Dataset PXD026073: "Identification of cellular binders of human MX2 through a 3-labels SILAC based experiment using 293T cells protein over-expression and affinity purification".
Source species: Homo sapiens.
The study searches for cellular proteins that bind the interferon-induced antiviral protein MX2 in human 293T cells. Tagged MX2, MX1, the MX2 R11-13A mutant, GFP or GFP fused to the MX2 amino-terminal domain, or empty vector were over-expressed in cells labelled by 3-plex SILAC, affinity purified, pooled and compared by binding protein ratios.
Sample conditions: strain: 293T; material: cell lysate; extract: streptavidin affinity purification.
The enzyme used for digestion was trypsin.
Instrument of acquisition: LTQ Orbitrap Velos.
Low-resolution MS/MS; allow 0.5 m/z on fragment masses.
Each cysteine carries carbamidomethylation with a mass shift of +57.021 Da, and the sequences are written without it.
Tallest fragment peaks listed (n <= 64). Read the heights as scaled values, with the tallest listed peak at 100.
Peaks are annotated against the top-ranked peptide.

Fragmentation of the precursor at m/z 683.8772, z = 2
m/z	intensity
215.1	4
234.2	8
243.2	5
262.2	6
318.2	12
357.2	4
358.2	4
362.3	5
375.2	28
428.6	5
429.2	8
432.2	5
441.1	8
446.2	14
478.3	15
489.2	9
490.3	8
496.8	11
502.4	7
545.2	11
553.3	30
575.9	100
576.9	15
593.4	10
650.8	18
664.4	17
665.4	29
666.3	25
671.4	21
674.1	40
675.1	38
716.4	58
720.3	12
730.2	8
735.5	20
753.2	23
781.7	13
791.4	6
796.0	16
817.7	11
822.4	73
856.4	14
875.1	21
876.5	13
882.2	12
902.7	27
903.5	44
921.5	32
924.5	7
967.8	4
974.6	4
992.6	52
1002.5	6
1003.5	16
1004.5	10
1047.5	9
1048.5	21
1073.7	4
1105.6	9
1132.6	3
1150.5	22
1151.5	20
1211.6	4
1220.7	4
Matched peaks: {"y8": 822.4, "y9": 921.5, "y4": 478.3, "b4": 446.2, "b5": 545.2, "y5": 593.4, "b4-NH3": 429.2, "b10": 1002.5, "a10": 974.6, "b11": 1073.7}
Leading candidate: SNLMVATGDLAIR[Label:13C(6)], probability 0.75